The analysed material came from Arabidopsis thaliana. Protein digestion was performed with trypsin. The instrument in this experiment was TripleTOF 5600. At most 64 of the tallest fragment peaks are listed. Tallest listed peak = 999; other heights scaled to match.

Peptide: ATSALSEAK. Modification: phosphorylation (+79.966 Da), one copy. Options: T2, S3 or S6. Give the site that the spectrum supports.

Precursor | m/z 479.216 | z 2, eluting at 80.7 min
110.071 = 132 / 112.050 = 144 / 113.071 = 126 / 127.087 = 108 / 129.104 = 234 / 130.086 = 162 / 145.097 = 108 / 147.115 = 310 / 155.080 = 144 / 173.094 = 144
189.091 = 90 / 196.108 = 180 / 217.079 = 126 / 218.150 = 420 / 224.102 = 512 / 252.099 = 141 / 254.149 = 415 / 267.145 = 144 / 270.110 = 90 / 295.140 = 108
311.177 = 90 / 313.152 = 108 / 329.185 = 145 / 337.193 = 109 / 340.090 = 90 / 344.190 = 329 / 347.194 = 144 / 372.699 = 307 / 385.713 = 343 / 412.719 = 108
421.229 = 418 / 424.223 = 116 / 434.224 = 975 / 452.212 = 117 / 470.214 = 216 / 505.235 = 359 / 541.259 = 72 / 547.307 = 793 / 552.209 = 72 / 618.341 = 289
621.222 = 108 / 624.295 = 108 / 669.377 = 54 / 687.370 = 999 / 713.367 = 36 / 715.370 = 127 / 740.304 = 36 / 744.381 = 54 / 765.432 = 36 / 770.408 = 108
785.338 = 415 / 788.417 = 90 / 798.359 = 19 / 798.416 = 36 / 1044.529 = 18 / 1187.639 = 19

What is seen for b2 at 173.094 and y7 at 785.338 fits S3 and does not fit T2. A fit to y4 at 434.224, y5 at 547.307 and y6 at 618.341 is obtained with S3 and not with S6. The answer is S3, corresponding to ATS(+79.97)ALSEAK.

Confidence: confident, 99%
Ion assignments: 687.370 = y7-H3PO4, 434.224 = y4, 547.307 = y5, 218.150 = y2, 785.338 = y7, 344.190 = y7-H3PO4²⁺, 147.115 = y1, 618.341 = y6, 129.104 = y1-H2O, 470.214 = p-H2O²⁺, 130.086 = y1-NH3, 329.185 = y3-H2O, 155.080 = b2-H2O, 173.094 = b2, 347.194 = y3, 145.097 = a2, 313.152 = b4-H3PO4, 340.090 = b3, 788.417 = y8-H3PO4